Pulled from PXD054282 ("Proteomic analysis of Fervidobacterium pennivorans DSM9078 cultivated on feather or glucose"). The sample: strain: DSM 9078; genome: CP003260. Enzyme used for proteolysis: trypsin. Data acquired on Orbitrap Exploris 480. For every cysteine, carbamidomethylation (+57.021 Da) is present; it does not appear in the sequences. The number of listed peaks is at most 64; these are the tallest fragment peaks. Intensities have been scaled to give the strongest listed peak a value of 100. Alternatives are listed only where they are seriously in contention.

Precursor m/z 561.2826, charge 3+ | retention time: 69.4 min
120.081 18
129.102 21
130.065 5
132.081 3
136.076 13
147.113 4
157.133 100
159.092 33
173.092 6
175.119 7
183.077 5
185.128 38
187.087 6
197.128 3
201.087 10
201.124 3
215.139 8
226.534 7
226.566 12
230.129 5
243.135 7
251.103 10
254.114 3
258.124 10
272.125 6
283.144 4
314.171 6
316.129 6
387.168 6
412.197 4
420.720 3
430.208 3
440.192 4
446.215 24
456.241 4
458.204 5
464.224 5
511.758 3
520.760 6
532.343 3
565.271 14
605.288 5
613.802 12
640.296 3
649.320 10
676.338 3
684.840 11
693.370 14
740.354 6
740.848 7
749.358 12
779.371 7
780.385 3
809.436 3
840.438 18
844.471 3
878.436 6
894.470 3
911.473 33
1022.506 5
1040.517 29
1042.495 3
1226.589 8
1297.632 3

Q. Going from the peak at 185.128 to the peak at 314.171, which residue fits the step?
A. A residue mass of 129.043, that of glutamate (E), matches the observed gap of 129.043.

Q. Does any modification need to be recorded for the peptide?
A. None.

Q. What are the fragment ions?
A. 157.133 a2, 185.128 b2, 911.473 y7, 159.092 Imm-W, 1040.517 y8, 840.438 y6, 136.076 Imm-Y, 613.802 y9(2+), 749.358 y12(2+), 684.840 y11(2+), 649.320 y10(2+), 258.124 internal-AW, 201.087 internal-EA, 1226.589 y9, 215.139 internal-LE-CO, 740.848 y12-NH3(2+), 175.119 y1, 243.135 internal-LE, 272.125 internal-EAA, 173.092 internal-EA-CO, 316.129 internal-WE, 387.168 internal-AWE, 740.354 y12-H2O(2+), 520.760 y8(2+), 314.171 b3, 458.204 internal-EAAW, 230.129 internal-AW-CO, 1022.506 y8-H2O, 605.288 y9-NH3(2+), 183.077 internal-EA-H2O, 456.241 b5, 511.758 y8-H2O(2+), 254.114 internal-EAA-H2O, 420.720 y6(2+), 1297.632 y10

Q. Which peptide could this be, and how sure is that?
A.
1) ALEAAWEAYKTWSR (confidence 99%)

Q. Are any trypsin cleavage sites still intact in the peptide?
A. 1 missed, following K10.

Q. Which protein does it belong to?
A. L-glutamate gamma-semialdehyde dehydrogenase (pruA, A0A172T465), residues 86 to 99.

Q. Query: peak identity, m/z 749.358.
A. m/z 749.358 is y12(2+): the last 12 residues (EAAWEAYKTWSR), charge 2+.